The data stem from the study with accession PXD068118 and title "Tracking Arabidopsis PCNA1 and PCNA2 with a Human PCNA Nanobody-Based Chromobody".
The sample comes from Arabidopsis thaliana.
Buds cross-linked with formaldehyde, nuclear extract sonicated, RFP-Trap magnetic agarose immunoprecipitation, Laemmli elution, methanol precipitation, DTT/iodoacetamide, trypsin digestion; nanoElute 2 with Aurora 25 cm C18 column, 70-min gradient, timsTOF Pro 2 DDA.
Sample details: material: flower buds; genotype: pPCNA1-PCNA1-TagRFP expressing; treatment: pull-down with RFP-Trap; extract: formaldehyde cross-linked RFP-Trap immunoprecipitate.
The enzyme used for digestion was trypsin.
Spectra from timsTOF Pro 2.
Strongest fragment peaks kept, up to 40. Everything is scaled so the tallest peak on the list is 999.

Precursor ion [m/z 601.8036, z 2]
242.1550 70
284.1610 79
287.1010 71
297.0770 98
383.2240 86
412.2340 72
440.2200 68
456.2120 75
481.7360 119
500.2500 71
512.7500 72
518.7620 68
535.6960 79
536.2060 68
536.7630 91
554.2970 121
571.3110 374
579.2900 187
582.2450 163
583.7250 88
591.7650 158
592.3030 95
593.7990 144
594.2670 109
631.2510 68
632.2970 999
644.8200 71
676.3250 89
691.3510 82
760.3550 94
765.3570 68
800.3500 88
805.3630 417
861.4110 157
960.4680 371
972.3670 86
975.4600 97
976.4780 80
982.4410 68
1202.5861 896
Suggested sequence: IEVTQPN(deam)GSTR (about even)
Observed mass: 1201.593 Da
Labelled peaks: y6 = 632.2970; b5 = 571.3110; y9 = 960.4680; y8 = 861.4110; y7 = 760.3550